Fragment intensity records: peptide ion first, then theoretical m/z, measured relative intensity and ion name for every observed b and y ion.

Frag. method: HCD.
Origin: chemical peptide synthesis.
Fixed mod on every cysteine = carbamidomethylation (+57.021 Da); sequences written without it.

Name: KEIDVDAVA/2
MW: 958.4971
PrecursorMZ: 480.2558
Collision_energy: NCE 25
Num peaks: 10
189.123 8 y2
350.679 5 b6²⁺
371.229 1 b3
386.198 9 b7²⁺
435.732 1 b8²⁺
486.256 1 b4
585.324 4 b5
700.351 19 b6
771.388 100 b7
870.457 16 b8

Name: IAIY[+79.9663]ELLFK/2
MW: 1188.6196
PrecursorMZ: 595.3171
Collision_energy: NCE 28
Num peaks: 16
147.113 10 y1
185.128 44 b2
294.181 19 y2
298.213 3 b3
407.265 10 y3
503.256 87 y7²⁺
520.349 8 y4
538.775 51 y8²⁺
541.242 3 b4
649.392 12 y5
670.285 13 b5
783.369 11 b6
892.422 72 y6
896.453 2 b7
1005.506 100 y7
1076.543 76 y8

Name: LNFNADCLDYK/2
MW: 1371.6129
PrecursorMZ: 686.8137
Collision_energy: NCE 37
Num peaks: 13
147.113 33 y1
228.134 100 b2
310.176 97 y2
375.203 9 b3
425.203 43 y3
538.287 19 y4
560.283 2 b5
698.318 43 y5
813.345 28 y6
884.382 36 y7
998.425 29 y8
1145.493 17 y9
1259.536 3 y10

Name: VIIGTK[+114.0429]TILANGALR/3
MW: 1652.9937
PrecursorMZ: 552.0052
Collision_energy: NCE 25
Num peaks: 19
175.119 3 y1
213.160 36 b2
265.656 2 y5²⁺
288.203 2 y2
326.244 4 b3
357.716 3 y7²⁺
359.240 2 y3
416.262 13 y4
530.305 28 y5
585.851 7 y10²⁺
601.342 37 y6
636.375 7 y11²⁺
664.886 29 y12²⁺
714.426 28 y7
721.428 100 y13²⁺
777.970 6 y14²⁺
827.510 11 y8
928.557 12 y9
940.583 6 b8

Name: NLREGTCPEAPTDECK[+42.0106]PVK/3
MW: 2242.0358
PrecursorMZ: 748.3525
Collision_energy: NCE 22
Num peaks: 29
147.113 3 y1
343.234 10 y3
384.235 2 b3
416.193 6 b7²⁺
464.719 2 b8²⁺
529.240 44 b9²⁺
558.274 100 y9²⁺
564.759 72 b10²⁺
593.792 23 y10²⁺
613.285 4 b11²⁺
663.809 4 b12²⁺
671.347 4 b6
673.370 3 y5
706.840 30 y12²⁺
785.844 2 b14²⁺
786.855 1 y13²⁺
802.413 5 y6
831.378 35 b7
865.859 1 b15²⁺
917.440 5 y7
950.912 8 b16²⁺
1008.462 3 y17²⁺
1018.487 7 y8
1048.972 4 b18²⁺
1057.473 13 b9
1115.540 81 y9
1128.510 41 b10
1186.577 10 y10
1412.673 3 y12

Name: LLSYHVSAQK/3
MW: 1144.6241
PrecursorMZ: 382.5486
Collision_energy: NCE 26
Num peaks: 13
147.113 25 y1
227.175 13 b2
275.171 7 y2
335.188 94 y6²⁺
346.208 3 y3
416.719 26 y7²⁺
433.241 43 y4
460.235 100 y8²⁺
516.777 68 y9²⁺
532.309 54 y5
669.368 48 y6
832.431 11 y7
919.463 7 y8

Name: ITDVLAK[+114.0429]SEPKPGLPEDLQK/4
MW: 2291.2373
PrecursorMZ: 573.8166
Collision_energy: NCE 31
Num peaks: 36
147.113 17 y1
215.139 38 b2
275.171 10 y2
330.166 27 b3
365.193 81 y6²⁺
388.255 18 y3
429.234 33 b4
498.772 35 y9²⁺
503.282 22 y4
542.318 12 b5
560.637 8 y14³⁺
562.819 8 y10²⁺
584.316 17 y15³⁺
611.346 41 y11²⁺
613.356 8 b6
622.011 16 y16³⁺
632.325 18 y5
655.033 5 y17³⁺
675.867 4 y12²⁺
693.376 8 y18³⁺
719.383 58 y13²⁺
725.899 3 b13²⁺
727.058 8 y19³⁺
729.378 100 y6
782.441 14 b14²⁺
840.452 37 y14²⁺
842.462 6 y7
875.970 77 y15²⁺
899.483 11 y8
932.512 54 y16²⁺
982.047 11 y17²⁺
996.536 74 y9
1039.560 4 y18²⁺
1124.631 3 y10
1221.684 12 y11
1350.726 4 y12

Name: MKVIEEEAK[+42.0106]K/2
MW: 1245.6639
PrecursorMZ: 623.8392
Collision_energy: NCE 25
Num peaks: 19
147.113 7 y1
260.143 46 b2
317.218 6 y2
359.211 35 b3
388.255 7 y3
472.295 11 b4
494.271 1 y8²⁺
517.298 7 y4
558.319 25 y9²⁺
601.338 7 b5
646.341 18 y5
730.380 1 b6
775.383 36 y6
859.423 1 b7
888.467 72 y7
930.460 2 b8
987.536 100 y8
1100.566 11 b9
1115.631 6 y9

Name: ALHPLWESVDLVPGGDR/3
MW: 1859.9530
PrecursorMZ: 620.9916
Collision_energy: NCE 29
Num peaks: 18
175.119 5 y1
251.124 29 y5²⁺
322.187 4 b3
404.189 8 y4
501.242 100 y5
532.324 3 b5
574.790 13 b10²⁺
600.310 10 y6
631.332 2 b11²⁺
713.394 5 y7
718.404 5 b6
828.421 14 y8
847.446 8 b7
934.478 6 b8
1033.547 2 b9
1148.573 32 b10
1261.658 18 b11
1360.726 5 b12

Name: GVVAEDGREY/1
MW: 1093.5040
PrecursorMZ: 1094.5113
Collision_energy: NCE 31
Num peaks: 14
157.097 1 b2
256.166 14 b3
311.124 1 y2
327.203 7 b4
456.245 3 b5
467.225 3 y3
524.246 100 y4
571.272 1 b6
639.273 18 y5
768.316 3 y6
784.395 14 b8
839.353 3 y7
913.437 9 b9
938.421 2 y8

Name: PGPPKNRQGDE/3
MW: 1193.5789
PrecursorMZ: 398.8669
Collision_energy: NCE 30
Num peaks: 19
148.060 30 y1
155.081 69 b2
239.145 3 b5²⁺
252.134 18 b3
263.087 7 y2
296.166 1 b6²⁺
349.187 13 b4
374.217 6 b7²⁺
423.707 5 y7²⁺
438.246 3 b8²⁺
466.757 6 b9²⁺
472.233 40 y8²⁺
520.760 78 y9²⁺
524.270 22 b10²⁺
549.270 100 y10²⁺
604.269 10 y5
718.311 34 y6
846.406 11 y7
943.459 59 y8

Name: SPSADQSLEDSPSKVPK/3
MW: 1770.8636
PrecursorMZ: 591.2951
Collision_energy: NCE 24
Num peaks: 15
147.113 16 y1
185.092 37 b2
244.166 16 y2
328.211 5 y6²⁺
371.727 21 y7²⁺
593.819 5 y11²⁺
655.414 11 y6
657.849 11 y12²⁺
673.279 11 b7
715.362 32 y13²⁺
750.881 21 y14²⁺
764.860 11 b15²⁺
794.397 100 y15²⁺
842.923 11 y16²⁺
857.473 5 y8

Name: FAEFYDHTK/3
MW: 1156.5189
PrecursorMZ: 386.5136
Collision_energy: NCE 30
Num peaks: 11
147.113 12 y1
219.113 42 b2
248.160 39 y2
332.158 29 y5²⁺
348.155 16 b3
385.219 58 y3
405.693 25 y6²⁺
500.246 97 y4
663.310 100 y5
810.378 100 y6
939.421 9 y7

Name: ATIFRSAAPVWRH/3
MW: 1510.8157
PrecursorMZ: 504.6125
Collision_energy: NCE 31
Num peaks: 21
156.077 20 y1
173.092 22 b2
312.178 16 y2
338.692 4 b6²⁺
347.693 68 y5²⁺
383.211 4 y6²⁺
433.245 4 b4
462.246 4 y8²⁺
498.257 62 y3
540.297 8 y9²⁺
597.326 33 y4
613.831 69 y10²⁺
670.373 100 y11²⁺
676.378 9 b6
678.880 3 b12²⁺
694.378 68 y5
720.897 34 y12²⁺
747.415 32 b7
765.415 8 y6
818.452 58 b8
923.485 5 y8